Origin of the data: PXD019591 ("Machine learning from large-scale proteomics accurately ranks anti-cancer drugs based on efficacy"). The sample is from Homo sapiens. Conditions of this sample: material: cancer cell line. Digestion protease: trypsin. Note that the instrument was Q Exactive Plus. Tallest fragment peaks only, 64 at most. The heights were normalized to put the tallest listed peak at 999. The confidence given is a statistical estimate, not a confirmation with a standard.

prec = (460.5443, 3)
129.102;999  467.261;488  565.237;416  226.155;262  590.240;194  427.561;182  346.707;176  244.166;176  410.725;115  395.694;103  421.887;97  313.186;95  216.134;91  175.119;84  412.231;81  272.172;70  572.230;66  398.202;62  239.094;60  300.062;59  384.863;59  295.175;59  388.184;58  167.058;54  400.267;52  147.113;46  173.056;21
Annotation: 147.113 = y1 +K, 244.166 = y2 +P, 565.237 = y5 +PGS(ph), 395.694 = y7^2+ +PK, 216.134 = b2 +SK, 388.184 = b4 +GD, 590.240 = b6 +SD, 129.102 = y1-H2O, 226.155 = y2-H2O, 313.186 = y3-H3PO4, 467.261 = y5-H3PO4, 346.707 = y7-H3PO4^2+, 572.230 = b6-H2O, 173.056 = internal GD
Candidates:
* SKGDSDPKPGS(ph)PK | very high, 99%
Formula: C54H91N16O24P; Calculated monoisotopic mass: 1378.6130 Da; Cleavages seen: 6 of 12